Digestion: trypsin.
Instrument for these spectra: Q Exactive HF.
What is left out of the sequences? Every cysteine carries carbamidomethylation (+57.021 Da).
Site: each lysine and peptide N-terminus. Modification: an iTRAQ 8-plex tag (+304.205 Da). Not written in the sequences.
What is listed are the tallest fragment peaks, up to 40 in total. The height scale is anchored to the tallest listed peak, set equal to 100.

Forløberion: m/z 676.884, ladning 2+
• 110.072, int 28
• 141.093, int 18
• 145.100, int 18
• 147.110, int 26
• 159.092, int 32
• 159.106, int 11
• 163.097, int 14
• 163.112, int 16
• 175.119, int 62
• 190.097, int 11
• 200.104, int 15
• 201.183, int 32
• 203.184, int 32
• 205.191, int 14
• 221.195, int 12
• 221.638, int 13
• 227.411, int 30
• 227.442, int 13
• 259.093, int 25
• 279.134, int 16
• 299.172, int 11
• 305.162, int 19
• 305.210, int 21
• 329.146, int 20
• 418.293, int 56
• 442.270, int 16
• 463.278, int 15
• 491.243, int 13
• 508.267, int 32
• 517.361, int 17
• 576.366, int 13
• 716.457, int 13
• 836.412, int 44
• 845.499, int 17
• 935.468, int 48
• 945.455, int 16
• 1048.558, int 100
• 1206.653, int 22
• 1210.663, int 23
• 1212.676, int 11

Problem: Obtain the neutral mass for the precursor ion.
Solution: Mass (neutral) 1351.753 Da, computed as (m/z − 1.00728) × 2.

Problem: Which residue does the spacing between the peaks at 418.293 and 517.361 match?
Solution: Between the peaks lies a gap of 99.068, matching valine (V), for which the residue mass is 99.068.

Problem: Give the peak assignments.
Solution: {"159.09": "immonium W", "175.12": "y1", "299.17": "internal VAQ", "305.16": "y2-17", "305.21": "intact tag", "329.15": "internal AQE", "418.29": "b1", "491.24": "y3-17", "508.27": "y3", "517.36": "b2", "716.46": "b4", "836.41": "y6", "845.50": "b5", "935.47": "y7"}

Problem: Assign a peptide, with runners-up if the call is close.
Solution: LVAQEWFR [99%]

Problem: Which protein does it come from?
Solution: KN motif and ankyrin repeat domains 3 (KANK3, A0A452EBY9), residues 568 to 575.

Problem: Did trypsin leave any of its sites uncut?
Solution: It has none.

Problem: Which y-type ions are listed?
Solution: y1, y3, y6 and y7.